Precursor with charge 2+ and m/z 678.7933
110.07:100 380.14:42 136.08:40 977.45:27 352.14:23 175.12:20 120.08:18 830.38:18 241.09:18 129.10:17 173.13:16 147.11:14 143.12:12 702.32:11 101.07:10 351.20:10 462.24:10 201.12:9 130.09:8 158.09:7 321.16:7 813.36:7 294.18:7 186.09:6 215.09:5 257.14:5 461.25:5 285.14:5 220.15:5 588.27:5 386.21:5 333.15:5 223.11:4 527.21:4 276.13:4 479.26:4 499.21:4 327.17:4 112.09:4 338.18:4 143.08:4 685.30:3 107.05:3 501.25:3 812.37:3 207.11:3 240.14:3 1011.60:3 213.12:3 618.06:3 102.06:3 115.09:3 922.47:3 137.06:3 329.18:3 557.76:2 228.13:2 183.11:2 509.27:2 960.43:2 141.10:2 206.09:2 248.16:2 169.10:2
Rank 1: C[+39.9949]VHFQNSYYR
Match confidence: medium, 75%
Also possible: none
Assigned peaks: y1 = 175.12; y2 = 338.18; y3 = 501.25; y4 = 588.27; y5 = 702.32; y6 = 830.38; y7 = 977.45; y8²⁺ = 557.76; b3 = 380.14; b4 = 527.21; y1-NH3 = 158.09; y2-NH3 = 321.16; y5-NH3 = 685.30; y6-H2O = 812.37; y6-NH3 = 813.36; y7-NH3 = 960.43; a2 = 215.09; a3 = 352.14; a4 = 499.21; HF-CO internal = 257.14; FQ internal = 276.13; HF internal = 285.14; imm Q = 101.07; imm H = 110.07; imm R-NH3 = 112.09; imm F = 120.08; imm Y = 136.08

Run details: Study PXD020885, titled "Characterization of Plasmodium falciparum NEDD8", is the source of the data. Sample source (organism): Saccharomyces cerevisiae. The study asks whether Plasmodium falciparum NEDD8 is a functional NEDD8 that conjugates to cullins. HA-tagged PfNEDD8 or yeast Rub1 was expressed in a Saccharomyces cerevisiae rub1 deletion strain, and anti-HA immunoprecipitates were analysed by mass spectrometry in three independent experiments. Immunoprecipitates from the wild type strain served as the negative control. Experimental condition: strain: BY4741; material: anti-HA immunoprecipitate of cell lysate; genotype: rub1 deletion expressing HA-tagged P. falciparum NEDD8; treatment: anti-HA immunoprecipitation; medium: YPD; extract: in-gel tryptic digest. Protease for the digest: trypsin. Precursors were fragmented using HCD; instrument: Q Exactive HF.